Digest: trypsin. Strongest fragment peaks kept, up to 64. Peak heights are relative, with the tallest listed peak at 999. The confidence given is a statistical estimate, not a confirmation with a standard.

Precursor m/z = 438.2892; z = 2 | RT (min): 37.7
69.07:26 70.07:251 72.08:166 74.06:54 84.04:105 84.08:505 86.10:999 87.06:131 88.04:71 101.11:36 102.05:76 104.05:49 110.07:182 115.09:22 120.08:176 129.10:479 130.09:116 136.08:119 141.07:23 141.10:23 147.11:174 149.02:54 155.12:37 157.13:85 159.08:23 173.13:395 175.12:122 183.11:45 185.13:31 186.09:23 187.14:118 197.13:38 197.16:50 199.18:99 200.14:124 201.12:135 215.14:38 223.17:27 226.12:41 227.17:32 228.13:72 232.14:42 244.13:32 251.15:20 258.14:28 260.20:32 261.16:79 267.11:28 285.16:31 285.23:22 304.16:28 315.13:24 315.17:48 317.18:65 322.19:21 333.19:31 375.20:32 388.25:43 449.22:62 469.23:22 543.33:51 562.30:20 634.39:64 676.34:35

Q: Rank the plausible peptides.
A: KIFVGALK [0.95]

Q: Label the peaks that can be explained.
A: 72.08: immonium V | 84.08: immonium K-NH3 | 86.10: immonium L/I | 101.11: a1 | 120.08: immonium F | 129.10: y1-H2O | 130.09: y1-NH3 | 147.11: y1 | 228.13: int VGA | 260.20: y2 | 304.16: int FVG | 375.20: int FVGA | 388.25: y4 | 634.39: y6